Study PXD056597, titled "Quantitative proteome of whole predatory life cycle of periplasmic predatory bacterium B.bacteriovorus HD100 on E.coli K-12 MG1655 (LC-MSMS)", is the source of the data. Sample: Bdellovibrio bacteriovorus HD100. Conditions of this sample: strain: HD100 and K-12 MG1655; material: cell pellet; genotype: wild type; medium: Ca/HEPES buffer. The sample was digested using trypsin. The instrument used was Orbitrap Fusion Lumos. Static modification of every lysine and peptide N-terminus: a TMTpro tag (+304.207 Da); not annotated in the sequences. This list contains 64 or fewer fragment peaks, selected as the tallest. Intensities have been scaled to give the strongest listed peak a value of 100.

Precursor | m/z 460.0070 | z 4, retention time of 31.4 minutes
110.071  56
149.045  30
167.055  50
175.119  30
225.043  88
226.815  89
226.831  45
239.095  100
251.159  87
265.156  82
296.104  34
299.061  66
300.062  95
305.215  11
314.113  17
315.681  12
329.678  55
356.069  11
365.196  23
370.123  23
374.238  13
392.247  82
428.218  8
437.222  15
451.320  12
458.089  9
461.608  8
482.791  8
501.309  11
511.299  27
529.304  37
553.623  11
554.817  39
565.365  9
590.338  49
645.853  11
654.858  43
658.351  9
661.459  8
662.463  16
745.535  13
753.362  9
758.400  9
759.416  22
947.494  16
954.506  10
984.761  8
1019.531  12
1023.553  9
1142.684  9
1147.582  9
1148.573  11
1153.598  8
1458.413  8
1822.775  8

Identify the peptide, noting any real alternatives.
SHEASGLKEDR (confidence 0.99)

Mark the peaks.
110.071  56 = Imm-H
149.045  30 = n/a
167.055  50 = n/a
175.119  30 = y1
225.043  88 = n/a
226.815  89 = n/a
226.831  45 = n/a
239.095  100 = n/a
251.159  87 = n/a
265.156  82 = b2 2+
296.104  34 = n/a
299.061  66 = n/a
300.062  95 = n/a
305.215  11 = whole tag
314.113  17 = n/a
315.681  12 = n/a
329.678  55 = b3 2+
356.069  11 = n/a
365.196  23 = b4 2+
370.123  23 = n/a
374.238  13 = n/a
392.247  82 = b1
428.218  8 = b6-H2O 2+
437.222  15 = b6 2+
451.320  12 = n/a
458.089  9 = n/a
461.608  8 = n/a
482.791  8 = y5 2+
501.309  11 = a2
511.299  27 = y6 2+
529.304  37 = b2
553.623  11 = n/a
554.817  39 = y7 2+
565.365  9 = n/a
590.338  49 = y8 2+
645.853  11 = y9-H2O 2+
654.858  43 = y9 2+
658.351  9 = b3
661.459  8 = n/a
662.463  16 = n/a
745.535  13 = n/a
753.362  9 = n/a
758.400  9 = n/a
759.416  22 = n/a
947.494  16 = n/a
954.506  10 = n/a
984.761  8 = n/a
1019.531  12 = n/a
1023.553  9 = n/a
1142.684  9 = n/a
1147.582  9 = n/a
1148.573  11 = n/a
1153.598  8 = n/a
1458.413  8 = n/a
1822.775  8 = n/a

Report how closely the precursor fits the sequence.
Calculated m/z: 460.0069; error: +0.1 ppm.

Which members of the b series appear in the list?
b1, b2, b3, b4 and b6.